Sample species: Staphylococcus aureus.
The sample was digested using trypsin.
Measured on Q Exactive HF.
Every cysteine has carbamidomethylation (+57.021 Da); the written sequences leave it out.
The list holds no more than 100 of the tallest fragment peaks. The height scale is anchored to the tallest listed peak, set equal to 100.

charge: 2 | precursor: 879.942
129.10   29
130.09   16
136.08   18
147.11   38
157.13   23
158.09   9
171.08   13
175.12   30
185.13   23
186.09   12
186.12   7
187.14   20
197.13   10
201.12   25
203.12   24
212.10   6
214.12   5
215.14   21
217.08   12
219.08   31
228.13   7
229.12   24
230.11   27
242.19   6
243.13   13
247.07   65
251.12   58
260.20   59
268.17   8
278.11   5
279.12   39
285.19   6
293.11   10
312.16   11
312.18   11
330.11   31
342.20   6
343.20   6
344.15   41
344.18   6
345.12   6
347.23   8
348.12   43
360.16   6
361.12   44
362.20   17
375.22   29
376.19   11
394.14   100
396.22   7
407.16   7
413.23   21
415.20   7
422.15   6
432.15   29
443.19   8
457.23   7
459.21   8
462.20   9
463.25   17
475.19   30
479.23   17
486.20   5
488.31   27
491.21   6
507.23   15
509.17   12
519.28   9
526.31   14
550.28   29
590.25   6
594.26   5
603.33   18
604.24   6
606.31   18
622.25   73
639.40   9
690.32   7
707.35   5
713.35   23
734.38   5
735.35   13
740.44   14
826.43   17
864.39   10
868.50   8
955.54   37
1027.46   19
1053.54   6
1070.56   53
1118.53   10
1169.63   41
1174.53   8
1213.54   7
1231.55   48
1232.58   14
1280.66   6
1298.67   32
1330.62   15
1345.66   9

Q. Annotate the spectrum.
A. {"y1 +R": 175.12, "y2 +H": 312.18, "y3 +T": 413.23, "y4 +L": 526.31, "y5 +L": 639.40, "y6 +T": 740.44, "y7 +Q": 868.50, "y9 +DS": 1070.56, "y10 +V": 1169.63, "y11 +E": 1298.67, "b2 +MD": 247.07, "b3 +T": 348.12, "b5 +LE": 590.25, "y1-NH3": 158.09, "y9-NH3": 1053.54, "y11-H2O": 1280.66, "b3-H2O": 330.11, "b4-H2O": 443.19, "a2": 219.08, "int LEV": 342.20, "int QTL": 343.20, "int EVD": 344.15, "int TLE": 344.18, "int LEVD": 457.23, "int DTLE": 459.21}

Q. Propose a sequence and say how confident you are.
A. MDTLEVDSQTLLTHR, 99%
Probable second peptide in the scan: ALTQLNYELYSTGGTK (2+, m/z 879.94): y1 147.11, b2 185.13, y4 362.20, y5 463.25, y6 550.28, y7 713.35, y8 826.43, y10 1118.53, y11 1232.58, y12 1345.66